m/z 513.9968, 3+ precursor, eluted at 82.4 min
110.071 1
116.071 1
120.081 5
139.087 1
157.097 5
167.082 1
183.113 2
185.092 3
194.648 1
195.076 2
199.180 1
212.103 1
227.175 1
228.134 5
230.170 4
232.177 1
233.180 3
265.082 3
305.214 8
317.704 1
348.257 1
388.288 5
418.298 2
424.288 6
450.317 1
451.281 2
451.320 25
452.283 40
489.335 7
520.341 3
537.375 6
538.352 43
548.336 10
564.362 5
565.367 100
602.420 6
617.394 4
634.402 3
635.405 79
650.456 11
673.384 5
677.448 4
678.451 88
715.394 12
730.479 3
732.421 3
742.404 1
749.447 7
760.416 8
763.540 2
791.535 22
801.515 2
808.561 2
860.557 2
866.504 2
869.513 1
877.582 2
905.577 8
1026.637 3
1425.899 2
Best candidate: [+304.2071]-FLILNPSK[+304.2071]
How sure: high
PTMs: a TMTpro tag on the N-terminus and a TMTpro tag on K8
Chemical formula: C61[13C]14H124N12[15N]4O17
Explained intensity: 81%
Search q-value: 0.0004
Source protein: Serine/threonine-protein kinase MARK2 (Mark2, O08679)
Observed mass: 1538.969 Da
Assignments: [(120.081, "F immonium"), (157.097, "internal-PS-28"), (167.082, "internal-PS-18"), (185.092, "internal-PS"), (199.180, "internal-LI-28"), (212.103, "internal-NP"), (227.175, "internal-LI"), (228.134, "internal-LN"), (305.214, "whole tag"), (424.288, "a1"), (451.320, "y1"), (452.283, "b1"), (520.341, "y2-18"), (537.375, "a2"), (538.352, "y2"), (565.367, "b2"), (617.394, "y3-18"), (635.405, "y3"), (650.456, "a3"), (678.451, "b3"), (732.421, "y4-17"), (749.447, "y4"), (763.540, "a4"), (791.535, "b4"), (877.582, "a5"), (905.577, "b5")]

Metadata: Organism: Rattus norvegicus. Digestion: trypsin. MS/MS acquired on Q Exactive HF.